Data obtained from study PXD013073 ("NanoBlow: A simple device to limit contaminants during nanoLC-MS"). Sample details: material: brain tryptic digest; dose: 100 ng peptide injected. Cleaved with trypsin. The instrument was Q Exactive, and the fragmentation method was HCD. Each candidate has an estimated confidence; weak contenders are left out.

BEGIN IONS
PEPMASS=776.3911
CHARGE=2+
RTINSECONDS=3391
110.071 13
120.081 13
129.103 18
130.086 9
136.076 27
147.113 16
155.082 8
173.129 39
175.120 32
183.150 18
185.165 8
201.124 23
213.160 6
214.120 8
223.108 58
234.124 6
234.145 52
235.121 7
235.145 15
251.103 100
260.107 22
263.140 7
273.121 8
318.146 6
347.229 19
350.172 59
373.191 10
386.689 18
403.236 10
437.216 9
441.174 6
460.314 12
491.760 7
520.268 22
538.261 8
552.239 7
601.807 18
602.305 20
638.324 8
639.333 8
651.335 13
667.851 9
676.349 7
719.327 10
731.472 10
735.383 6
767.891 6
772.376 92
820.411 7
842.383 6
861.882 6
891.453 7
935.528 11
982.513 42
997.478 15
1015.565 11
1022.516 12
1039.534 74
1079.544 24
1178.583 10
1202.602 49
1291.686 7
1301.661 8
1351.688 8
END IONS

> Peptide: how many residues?
Its length is 13 residues.

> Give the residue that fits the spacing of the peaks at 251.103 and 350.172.
The observed gap, 99.069, agrees with the residue mass of valine (V), 99.068.

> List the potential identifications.
SYVYGPIPHTFDR
Conf.: 0.99

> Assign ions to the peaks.
110.07,H immonium
120.08,F immonium
136.08,Y immonium
155.08,GP internal
175.12,y1
223.11,a2
235.12,PH internal
235.15,YV-CO internal
251.10,b2
263.14,YV internal
273.12,y2-NH3
318.15,YGP internal
350.17,b3
386.69,y6^2+
437.22,y3
491.76,y8^2+
520.27,y9^2+
538.26,y4
552.24,b5-H2O
601.81,y10^2+
602.31,y10^2+ isotope
651.34,y11^2+
772.38,y6
982.51,y8
1022.52,y9-NH3
1039.53,y9
1202.60,y10
1301.66,y11

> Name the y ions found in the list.
y1, y3, y4, y6, y8, y9, y10 and y11.

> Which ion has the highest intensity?
The peak at m/z 251.103 is b2: the first 2 residues (SY), charge 1+.

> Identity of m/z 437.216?
m/z 437.216 = y3; the last 3 residues (FDR), charge 1+.

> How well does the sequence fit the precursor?
Since the calculated m/z is 776.3832, the error works out to +10.2 ppm.